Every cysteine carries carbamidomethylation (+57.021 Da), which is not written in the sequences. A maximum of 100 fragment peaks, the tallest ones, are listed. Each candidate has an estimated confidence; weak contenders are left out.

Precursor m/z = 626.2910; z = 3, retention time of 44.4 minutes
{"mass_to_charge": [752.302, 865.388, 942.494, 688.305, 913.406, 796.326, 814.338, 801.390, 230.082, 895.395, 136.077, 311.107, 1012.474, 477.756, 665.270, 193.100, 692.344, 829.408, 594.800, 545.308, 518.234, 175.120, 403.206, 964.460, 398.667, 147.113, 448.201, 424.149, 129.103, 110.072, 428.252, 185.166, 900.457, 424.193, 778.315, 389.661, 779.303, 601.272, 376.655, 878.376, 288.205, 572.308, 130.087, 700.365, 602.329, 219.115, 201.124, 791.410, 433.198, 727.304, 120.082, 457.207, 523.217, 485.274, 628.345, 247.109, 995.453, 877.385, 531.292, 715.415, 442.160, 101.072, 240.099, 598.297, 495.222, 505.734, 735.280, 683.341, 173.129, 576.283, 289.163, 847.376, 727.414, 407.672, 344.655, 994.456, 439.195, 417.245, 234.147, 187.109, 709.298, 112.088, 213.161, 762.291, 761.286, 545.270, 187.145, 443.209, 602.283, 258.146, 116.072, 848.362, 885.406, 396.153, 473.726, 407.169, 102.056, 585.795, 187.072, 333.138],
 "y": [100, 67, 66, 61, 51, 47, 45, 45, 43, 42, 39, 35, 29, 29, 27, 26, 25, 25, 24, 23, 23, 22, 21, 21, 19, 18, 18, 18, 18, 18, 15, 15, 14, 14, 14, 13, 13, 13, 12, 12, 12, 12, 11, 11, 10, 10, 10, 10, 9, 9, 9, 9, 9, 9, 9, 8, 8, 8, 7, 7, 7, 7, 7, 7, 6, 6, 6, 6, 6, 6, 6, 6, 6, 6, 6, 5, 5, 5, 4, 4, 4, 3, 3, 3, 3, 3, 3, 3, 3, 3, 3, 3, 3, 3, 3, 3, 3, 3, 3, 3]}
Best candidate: QSHASDTSVVLSM[Oxidation]DNNR
Confidence: 99%
Modifications: oxidation on M13 | Precursor mass error: +7.0 ppm | Matched intensity: 55% | Stretches of unproven order: Q1-A4, S5-T7
Annotated peaks: y1 = 175.120 | y2 = 289.163 | y3 = 403.206 | y4 = 518.234 | y5 = 665.270 | y5^2 = 333.138 | y6 = 752.302 | y6^2 = 376.655 | y7 = 865.388 | y7^2 = 433.198 | y8 = 964.460 | b4 = 424.193 | b7 = 727.304 | b8 = 814.338 | b8^2 = 407.672 | b9 = 913.406 | b9^2 = 457.207 | b10 = 1012.474 | y5-64 = 601.272 | y6-64 = 688.305 | y6-17 = 735.280 | y6-64^2 = 344.655 | y7-64 = 801.390 | y7-18 = 847.376 | y7-17 = 848.362 | y8-64 = 900.457 | y8-18^2 = 473.726 | b4-17 = 407.169 | b5-18^2 = 247.109 | b7-18 = 709.298 | b8-18 = 796.326 | b8-18^2 = 398.667 | b9-18 = 895.395 | b9-18^2 = 448.201 | b10-18 = 994.456 | b10-17 = 995.453 | a1 = 101.072 | a9 = 885.406 | int(LS-28) = 173.129 | int(VL-28) = 185.166 | int(SV) = 187.109 | int(LS) = 201.124 | int(VL) = 213.161 | imm H = 110.072 | imm R-17 = 112.088

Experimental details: The sample was prepared from Homo sapiens. Experimental condition: material: saliva; clinical group: healthy; fraction: 4. The fragments were produced by HCD.